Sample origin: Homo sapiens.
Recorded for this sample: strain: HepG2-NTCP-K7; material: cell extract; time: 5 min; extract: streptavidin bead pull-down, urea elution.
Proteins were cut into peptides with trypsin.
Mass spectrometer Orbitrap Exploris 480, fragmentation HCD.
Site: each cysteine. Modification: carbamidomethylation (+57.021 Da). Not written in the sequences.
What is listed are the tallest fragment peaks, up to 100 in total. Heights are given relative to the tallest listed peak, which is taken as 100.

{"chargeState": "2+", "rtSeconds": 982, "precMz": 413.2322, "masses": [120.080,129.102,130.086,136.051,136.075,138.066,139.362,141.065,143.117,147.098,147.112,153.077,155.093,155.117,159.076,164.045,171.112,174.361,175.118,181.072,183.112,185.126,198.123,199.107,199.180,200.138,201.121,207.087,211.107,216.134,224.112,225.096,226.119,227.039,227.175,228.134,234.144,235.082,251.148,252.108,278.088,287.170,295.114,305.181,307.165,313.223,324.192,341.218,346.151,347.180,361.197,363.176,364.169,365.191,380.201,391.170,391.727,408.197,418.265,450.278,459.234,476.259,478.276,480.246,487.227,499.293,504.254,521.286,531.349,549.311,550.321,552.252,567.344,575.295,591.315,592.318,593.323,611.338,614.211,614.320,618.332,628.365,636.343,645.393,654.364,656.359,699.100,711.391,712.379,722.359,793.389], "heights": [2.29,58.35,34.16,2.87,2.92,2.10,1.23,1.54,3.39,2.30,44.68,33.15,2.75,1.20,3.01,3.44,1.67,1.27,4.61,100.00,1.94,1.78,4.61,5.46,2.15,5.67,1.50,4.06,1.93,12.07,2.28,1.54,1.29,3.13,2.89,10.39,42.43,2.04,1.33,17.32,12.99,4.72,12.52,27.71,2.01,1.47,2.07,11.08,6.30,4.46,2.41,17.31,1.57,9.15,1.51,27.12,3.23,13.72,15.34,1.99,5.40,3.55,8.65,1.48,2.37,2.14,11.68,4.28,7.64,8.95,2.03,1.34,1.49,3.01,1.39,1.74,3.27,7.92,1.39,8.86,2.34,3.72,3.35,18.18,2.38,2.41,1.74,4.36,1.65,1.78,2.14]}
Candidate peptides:
1. [Carbamyl]-HNLLASK | 0.90
Mods: carbamylation on the N-terminus
Theoretical neutral mass: 824.4505 Da
Intensity explained: 71%
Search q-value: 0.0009
Protein's organism: Homo sapiens
Measured neutral mass: 824.450 Da
Ions assigned: 181.07 is b_1, 129.10 is y_1-H2O, 147.11 is y_1, 234.14 is y_2, 130.09 is y_1-NH3, 153.08 is a_1, 305.18 is y_3, 391.17 is b_3-NH3, 645.39 is y_6, 418.27 is y_4, 408.20 is b_3, 278.09 is b_2-NH3, 295.11 is b_2, 216.13 is y_2-H2O, 504.25 is b_4-NH3, 341.22 is int(NLL), 228.13 is int(NL), 531.35 is y_5, 200.14 is int(NL-CO), 287.17 is y_3-H2O, 521.29 is b_4, 628.37 is y_6-NH3, 159.08 is int(AS), 575.30 is b_5-NH3, 227.18 is int(LL), 199.18 is int(LL-CO), 185.13 is int(LA), 592.32 is b_5, 141.07 is int(AS-H2O), 380.20 is a_3, 201.12 is y_4-NH3(2+)